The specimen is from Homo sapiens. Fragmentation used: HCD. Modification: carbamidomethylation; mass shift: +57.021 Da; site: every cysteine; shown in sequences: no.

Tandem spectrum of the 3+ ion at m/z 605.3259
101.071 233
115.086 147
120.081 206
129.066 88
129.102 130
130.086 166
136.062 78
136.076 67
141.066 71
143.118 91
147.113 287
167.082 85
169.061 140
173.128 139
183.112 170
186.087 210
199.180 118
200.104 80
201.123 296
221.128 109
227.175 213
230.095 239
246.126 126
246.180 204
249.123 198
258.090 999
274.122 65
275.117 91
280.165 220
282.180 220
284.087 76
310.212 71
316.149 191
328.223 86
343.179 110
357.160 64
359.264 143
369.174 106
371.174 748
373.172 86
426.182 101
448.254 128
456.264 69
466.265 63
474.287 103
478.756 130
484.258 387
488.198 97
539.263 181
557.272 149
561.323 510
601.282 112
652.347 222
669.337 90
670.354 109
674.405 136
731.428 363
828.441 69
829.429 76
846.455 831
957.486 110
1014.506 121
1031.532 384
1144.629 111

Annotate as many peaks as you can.
101.071 → Q immonium
129.102 → y1-H2O
130.086 → y1-NH3
147.113 → y1
173.128 → a2
183.112 → b2-H2O
186.087 → internal GQ
199.180 → internal IL-CO
201.123 → b2
227.175 → internal IL
230.095 → internal PC-CO
246.126 → internal CI-CO
246.180 → y2
258.090 → internal PC
274.122 → internal CI
282.180 → b3-H2O
316.149 → internal ISD
357.160 → internal VPC
359.264 → y3
371.174 → internal PCI
373.172 → internal N[Deamidated]GIS
474.287 → y4
478.756 → y9-H2O(2+)
484.258 → internal PCIL
539.263 → b5-H2O
557.272 → b5
561.323 → y5
652.347 → b6-H2O
669.337 → internal PCILGQ
670.354 → b6
674.405 → y6
731.428 → y7
828.441 → y8-H2O
829.429 → y8-NH3
846.455 → y8
957.486 → y9-NH3
1014.506 → y10-NH3
1031.532 → y10

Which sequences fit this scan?
LSVPCILGQN[Deamidated]GISDLVK 0.99

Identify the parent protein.
L-lactate dehydrogenase A chain (LDHA, P00338), residues 289 to 305.

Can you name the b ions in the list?
b2, b5 and b6.

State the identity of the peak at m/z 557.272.
Ion: b5. m/z: 557.272. Corresponds to the first 5 residues (LSVPC), charge 1+.

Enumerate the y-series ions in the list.
y1, y2, y3, y4, y5, y6, y7, y8 and y10.